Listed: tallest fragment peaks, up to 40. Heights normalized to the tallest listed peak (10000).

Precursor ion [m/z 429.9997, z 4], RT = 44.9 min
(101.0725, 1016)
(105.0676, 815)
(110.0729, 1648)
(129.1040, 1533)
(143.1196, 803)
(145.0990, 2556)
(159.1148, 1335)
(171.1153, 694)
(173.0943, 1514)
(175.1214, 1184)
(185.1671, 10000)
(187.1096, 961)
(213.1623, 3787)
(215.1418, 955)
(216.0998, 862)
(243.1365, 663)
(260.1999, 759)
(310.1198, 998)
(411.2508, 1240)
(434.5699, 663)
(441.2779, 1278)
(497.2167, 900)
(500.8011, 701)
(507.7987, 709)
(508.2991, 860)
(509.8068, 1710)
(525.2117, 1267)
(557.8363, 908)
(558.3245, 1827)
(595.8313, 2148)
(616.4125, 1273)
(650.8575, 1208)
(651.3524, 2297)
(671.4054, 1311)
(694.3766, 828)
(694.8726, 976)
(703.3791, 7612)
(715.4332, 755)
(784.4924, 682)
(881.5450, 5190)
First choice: VLVSQGDHPLLFHVR
Posterior probability: 99%
Lower-ranked matches: none in contention
Chemical formula: C79H125N23O20; Theoretical neutral mass: 1715.9471 Da; Error: +13.1 ppm; Residues whose order the peaks leave open: V1-L2, S4-Q5, G6-D7, H13-V14
Assignments:
175.12,y1 +R
411.25,y3 +HV
558.32,y4 +F
671.41,y5 +L
784.49,y6 +L
881.55,y7 +P
441.28,y7^2
509.81,y8^2 +H
595.83,y10^2 +GD
703.38,y12^2 +SQ
213.16,b2 +VL
650.86,y11-H2O^2
651.35,y11-NH3^2
694.38,y12-H2O^2
694.87,y12-NH3^2
185.17,a2
159.11,internal VS-CO
187.11,internal VS
216.10,internal SQ
310.12,internal GDH
101.07,imm(Q)
110.07,imm(H)

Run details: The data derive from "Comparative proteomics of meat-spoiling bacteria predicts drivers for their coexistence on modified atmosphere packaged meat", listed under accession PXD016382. Experimental condition: material: bacterial cells; medium: meat simulation medium; time: exponential growth phase. Peptides were produced with trypsin as the protease. Instrument used: Q Exactive HF-X. Fragmentation used: HCD.